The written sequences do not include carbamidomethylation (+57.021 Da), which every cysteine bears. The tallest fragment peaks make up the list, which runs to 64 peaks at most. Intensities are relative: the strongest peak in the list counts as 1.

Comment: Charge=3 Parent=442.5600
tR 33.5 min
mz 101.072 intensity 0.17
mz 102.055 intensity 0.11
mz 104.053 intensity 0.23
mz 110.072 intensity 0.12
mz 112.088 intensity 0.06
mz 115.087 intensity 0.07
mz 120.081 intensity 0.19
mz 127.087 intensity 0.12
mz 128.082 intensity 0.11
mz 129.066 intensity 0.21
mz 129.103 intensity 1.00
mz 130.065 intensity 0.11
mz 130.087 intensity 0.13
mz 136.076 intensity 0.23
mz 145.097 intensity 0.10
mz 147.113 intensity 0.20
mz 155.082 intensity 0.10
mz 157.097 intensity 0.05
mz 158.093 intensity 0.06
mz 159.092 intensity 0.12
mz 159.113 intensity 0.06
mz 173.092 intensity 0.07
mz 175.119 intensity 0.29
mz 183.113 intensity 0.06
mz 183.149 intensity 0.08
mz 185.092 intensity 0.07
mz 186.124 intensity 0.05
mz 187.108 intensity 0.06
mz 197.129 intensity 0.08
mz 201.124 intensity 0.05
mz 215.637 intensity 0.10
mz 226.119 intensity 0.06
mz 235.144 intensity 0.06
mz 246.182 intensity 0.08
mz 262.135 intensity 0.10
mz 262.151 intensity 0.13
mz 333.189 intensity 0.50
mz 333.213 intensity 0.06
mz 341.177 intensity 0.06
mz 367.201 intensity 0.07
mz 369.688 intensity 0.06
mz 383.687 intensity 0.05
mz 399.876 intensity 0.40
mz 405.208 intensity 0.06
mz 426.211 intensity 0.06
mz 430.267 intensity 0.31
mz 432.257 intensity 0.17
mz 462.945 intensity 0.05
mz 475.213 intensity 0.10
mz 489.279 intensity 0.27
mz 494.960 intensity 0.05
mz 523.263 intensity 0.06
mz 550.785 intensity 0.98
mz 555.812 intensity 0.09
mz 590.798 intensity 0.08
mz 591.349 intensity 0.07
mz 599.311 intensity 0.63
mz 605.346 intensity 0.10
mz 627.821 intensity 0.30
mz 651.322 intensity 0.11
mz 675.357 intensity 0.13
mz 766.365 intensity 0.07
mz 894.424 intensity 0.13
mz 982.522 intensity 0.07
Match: AGPPRGDWGVASR (good, 90%)
PTMs: none
Chemical formula: C57H88N20O17
Calculated mass: 1324.6636 Da
Mass error: -4.1 ppm
Share of listed intensity explained: 62%
Taxon: Homo sapiens
Neutral mass: 1324.658 Da
Residues the ladder does not order: P4-D7
Peak identities:
m/z 101.072: a2
m/z 112.088: imm(R-NH3)
m/z 127.087: internal GP-CO
m/z 129.066: b2
m/z 129.103: internal GV-CO
m/z 155.082: internal GP
m/z 157.097: internal GV
m/z 158.093: y1-NH3
m/z 159.092: imm(W)
m/z 175.119: y1
m/z 226.119: b3
m/z 262.151: y2
m/z 333.189: y3
m/z 399.876: y11 3+
m/z 426.211: internal PRGD
m/z 432.257: y4
m/z 489.279: y5
m/z 523.263: internal PPRGD
m/z 550.785: y10 2+
m/z 590.798: y11-NH3 2+
m/z 599.311: y11 2+
m/z 627.821: y12 2+
m/z 651.322: b7
m/z 675.357: y6
m/z 894.424: b9

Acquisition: Source organism: Homo sapiens. Sample conditions: strain: K562; material: cytoplasmic fraction; extract: total protein; method: nanoLC-MS/MS Q Exactive Plus, data-dependent. The protease here was trypsin. The peptide ions were fragmented by HCD.